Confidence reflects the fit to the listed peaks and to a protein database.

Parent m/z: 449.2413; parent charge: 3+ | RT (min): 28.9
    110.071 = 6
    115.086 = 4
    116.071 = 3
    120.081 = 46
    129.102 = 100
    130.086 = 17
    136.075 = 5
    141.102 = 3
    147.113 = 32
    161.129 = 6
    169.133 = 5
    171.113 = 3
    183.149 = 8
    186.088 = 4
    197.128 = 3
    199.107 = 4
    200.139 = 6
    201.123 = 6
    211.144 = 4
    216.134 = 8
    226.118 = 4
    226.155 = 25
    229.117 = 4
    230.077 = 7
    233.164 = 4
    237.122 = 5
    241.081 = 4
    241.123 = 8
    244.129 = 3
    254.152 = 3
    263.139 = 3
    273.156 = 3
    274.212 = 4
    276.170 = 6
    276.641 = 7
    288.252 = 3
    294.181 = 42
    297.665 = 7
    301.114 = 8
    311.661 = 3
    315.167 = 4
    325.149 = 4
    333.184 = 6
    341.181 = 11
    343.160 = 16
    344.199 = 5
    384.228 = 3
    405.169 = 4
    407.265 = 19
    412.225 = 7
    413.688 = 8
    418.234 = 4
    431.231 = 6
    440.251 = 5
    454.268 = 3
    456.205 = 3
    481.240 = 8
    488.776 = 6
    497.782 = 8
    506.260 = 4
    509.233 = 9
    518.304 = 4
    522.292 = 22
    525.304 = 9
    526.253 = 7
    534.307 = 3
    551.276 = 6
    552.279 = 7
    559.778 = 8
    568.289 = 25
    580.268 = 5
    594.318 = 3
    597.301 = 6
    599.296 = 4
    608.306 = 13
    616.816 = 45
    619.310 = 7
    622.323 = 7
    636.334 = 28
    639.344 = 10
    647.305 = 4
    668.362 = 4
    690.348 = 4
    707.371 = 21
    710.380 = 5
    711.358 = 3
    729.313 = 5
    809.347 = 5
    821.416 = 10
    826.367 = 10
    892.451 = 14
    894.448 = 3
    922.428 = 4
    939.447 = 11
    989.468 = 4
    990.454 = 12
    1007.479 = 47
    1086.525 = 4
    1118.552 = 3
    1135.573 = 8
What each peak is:
- 147.113: y(1)
- 294.181: y(2)
- 407.265: y(3)
- 522.292: y(4)
- 636.334: y(5)
- 707.371: y(6)
- 821.416: y(7)
- 892.451: y(8)
- 1007.479: y(9)
- 1135.573: y(10)
- 568.289: y(10)^2
- 616.816: y(11)^2
- 211.144: b(2)
- 454.268: b(4)
- 525.304: b(5)
- 639.344: b(6)
- 710.380: b(7)
- 939.447: b(9)
- 129.102: y(1)-H2O
- 130.086: y(1)-NH3
- 276.170: y(2)-H2O
- 619.310: y(5)-NH3
- 690.348: y(6)-NH3
- 989.468: y(9)-H2O
- 990.454: y(9)-NH3
- 1118.552: y(10)-NH3
- 559.778: y(10)-NH3^2
- 608.306: y(11)-NH3^2
- 254.152: b(5)-H2O^2
- 622.323: b(6)-NH3
- 311.661: b(6)-NH3^2
- 922.428: b(9)-NH3
- 183.149: a(2)
- 186.088: int(AN)
- 201.123: int(DL-CO)
- 216.134: int(KD-CO)
- 226.155: int(PK)
- 229.117: int(DL)
- 230.077: int(ND)
- 244.129: int(KD)
- 301.114: int(DAN)
- 315.167: int(KDA)
- 341.181: int(PKD)
- 343.160: int(NDL)
- 597.301: int(PKDANA)
- 120.081: immonium F
Proposed sequence: LPKDANANDLFK
Est. probability: 99%
Next best: none found
Mods: none
Formula: C60H96N16O19
Calculated mass: 1344.7038 Da
Explained intensity: 72%
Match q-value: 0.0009
Protein: Uncharacterized protein LOC108252078 (LOC108252078, A0A1S4E8J2)
Protein's organism: Diaphorina citri
Order not shown by the fragments: none

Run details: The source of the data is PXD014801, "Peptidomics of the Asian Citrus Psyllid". The specimen is from Diaphorina citri. Undigested sample; no protease applied. Spectra were acquired on Orbitrap Fusion Lumos.